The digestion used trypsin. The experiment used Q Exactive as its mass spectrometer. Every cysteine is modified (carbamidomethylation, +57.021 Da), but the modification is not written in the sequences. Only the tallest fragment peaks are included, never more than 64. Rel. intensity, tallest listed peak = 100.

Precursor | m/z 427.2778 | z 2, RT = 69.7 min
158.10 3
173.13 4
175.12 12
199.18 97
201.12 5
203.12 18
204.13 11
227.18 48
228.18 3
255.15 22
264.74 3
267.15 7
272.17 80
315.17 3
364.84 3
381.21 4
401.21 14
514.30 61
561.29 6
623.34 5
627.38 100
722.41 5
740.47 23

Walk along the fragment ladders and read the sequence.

The precursor m/z of 427.2778 at charge 2+ translates to a neutral mass of 852.541 Da.

y ladder from the C-terminus, baseline water + proton = 19.018:
y1 175.12: +156.10 = R
y2 272.17: +97.05 = P
y3 401.21: +129.04 = E
y4 514.30: +113.09 = L/I
y5 627.38: +113.08 = L/I
y6 740.47: +113.09 = L/I
MH+ - last y ion: 113.08 = L/I

Peptide match LLIIEPR; calc. mass 852.543 Da. The mass differences alone cannot distinguish L from I.

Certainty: 99%
Assignments:
* 175.12 = y1
* 199.18 = a2
* 227.18 = b2
* 228.18 = b2 isotope
* 255.15 = y2-NH3
* 272.17 = y2
* 401.21 = y3
* 514.30 = y4
* 627.38 = y5
* 740.47 = y6